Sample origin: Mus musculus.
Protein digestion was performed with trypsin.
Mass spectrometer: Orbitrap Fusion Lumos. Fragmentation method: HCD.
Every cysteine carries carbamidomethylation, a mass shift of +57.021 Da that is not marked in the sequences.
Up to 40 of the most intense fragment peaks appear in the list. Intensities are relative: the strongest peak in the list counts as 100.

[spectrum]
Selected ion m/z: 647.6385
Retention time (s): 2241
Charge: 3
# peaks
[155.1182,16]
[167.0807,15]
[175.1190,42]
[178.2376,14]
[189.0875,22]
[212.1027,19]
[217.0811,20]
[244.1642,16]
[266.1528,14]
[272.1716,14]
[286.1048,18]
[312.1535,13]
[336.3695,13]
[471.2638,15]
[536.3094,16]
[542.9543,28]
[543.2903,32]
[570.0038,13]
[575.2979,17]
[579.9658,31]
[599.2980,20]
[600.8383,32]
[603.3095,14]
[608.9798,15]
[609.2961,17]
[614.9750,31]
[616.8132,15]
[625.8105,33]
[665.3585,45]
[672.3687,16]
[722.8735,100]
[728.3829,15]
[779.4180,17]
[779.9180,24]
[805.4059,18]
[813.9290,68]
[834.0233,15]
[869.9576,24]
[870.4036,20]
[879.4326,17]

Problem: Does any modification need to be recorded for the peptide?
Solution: Affirmative: phosphorylation on S3.

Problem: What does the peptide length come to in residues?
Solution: A total of 15 residues.

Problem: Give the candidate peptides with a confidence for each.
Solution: SES(ph)LDEEEKLELQRR
Reliability: secure, 98%

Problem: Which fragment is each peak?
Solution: {"175.12": "y1", "189.09": "a2", "217.08": "b2", "286.10": "b3-H3PO4", "600.84": "y9²⁺", "614.98": "prec-H3PO4³⁺", "665.36": "y10²⁺", "722.87": "y11²⁺", "779.42": "y12²⁺", "779.92": "y12²⁺ isotope", "813.93": "y13-H3PO4²⁺"}

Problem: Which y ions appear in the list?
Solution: y1, y9, y10, y11 and y12.